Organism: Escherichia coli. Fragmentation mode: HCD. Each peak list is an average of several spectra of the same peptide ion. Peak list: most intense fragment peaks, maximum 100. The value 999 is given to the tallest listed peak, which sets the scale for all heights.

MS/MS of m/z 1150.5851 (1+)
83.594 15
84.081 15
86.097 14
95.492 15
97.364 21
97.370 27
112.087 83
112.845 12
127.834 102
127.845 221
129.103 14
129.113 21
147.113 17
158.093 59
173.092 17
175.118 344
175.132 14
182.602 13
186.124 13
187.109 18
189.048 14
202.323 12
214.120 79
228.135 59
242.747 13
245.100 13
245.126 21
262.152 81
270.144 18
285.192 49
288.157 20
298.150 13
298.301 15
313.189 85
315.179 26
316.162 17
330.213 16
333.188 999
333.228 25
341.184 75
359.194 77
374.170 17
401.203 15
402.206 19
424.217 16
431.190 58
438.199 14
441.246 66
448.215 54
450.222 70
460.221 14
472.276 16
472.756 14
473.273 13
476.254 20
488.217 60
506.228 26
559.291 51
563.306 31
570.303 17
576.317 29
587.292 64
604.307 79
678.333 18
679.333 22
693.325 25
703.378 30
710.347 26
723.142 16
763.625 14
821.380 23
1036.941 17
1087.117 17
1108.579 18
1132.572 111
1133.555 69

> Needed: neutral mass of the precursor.
(m/z − 1.00728) × 1 = 1149.578 Da.

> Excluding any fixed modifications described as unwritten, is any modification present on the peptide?
No, none to report.

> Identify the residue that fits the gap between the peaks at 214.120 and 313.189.
A residue mass of 99.068, that of valine (V), matches the observed gap of 99.069.

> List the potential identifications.
* GGVVQYVDASR	99%

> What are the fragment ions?
112.087	immonium R-NH3
129.113	immonium R
175.118	y1
186.124	a3
214.120	b3
228.135	internal VQ
262.152	y2
285.192	a4
313.189	b4
315.179	y3-H2O
333.188	y3
424.217	b5-NH3
441.246	b5
448.215	y4
506.228	internal QYVD
576.317	a6
587.292	b6-NH3
604.307	b6
693.325	y6-NH3
703.378	b7
710.347	y6
821.380	y7-NH3
1132.572	parent-H2O
1133.555	parent-NH3

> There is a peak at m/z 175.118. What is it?
m/z 175.118 is labelled y1, which refers to the last residue (R), charge 1+.

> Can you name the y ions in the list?
y1, y2, y3, y4 and y6.

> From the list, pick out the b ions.
b3, b4, b5, b6 and b7.